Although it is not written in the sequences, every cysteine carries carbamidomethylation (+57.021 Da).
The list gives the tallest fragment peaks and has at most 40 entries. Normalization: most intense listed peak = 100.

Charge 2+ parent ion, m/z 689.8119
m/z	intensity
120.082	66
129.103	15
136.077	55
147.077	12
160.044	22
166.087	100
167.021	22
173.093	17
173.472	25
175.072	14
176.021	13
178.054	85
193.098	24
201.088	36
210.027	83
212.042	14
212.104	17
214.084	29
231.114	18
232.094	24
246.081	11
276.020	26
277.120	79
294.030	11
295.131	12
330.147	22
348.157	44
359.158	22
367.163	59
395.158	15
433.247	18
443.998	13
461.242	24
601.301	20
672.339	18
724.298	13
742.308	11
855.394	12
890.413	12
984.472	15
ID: SSGYPSYIGTAEF, probability 99%
Modifications: none
Formula: C63H87N13O22
Theoretical neutral mass: 1377.6089 Da
Backbone bonds with an ion: 7 of 12
Observed mass: 1377.609 Da
Specificity: one end was not made by the enzyme
Peak annotations:
120.08: imm(F)
136.08: imm(Y)
147.08: a2
166.09: y1
173.09: int. TA
175.07: b2
201.09: int. AE
214.08: b3-H2O
232.09: b3
277.12: y2-H2O
295.13: y2
348.16: y3-H2O
359.16: int. GTAE
367.16: a4
395.16: b4
461.24: int. PSYI
724.30: b7-H2O
742.31: b7
855.39: b8
984.47: y9

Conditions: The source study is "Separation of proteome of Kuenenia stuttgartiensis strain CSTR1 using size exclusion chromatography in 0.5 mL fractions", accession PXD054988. Origin (species): Candidatus Kuenenia stuttgartensis. Conditions of this sample: run type: fraction series; strain: CSTR1; material: cell extract; extract: size exclusion fraction F17 (0.5 mL); fraction: F17. Cleaved with trypsin. Fragmentation was carried out by HCD, with Orbitrap Fusion as the instrument.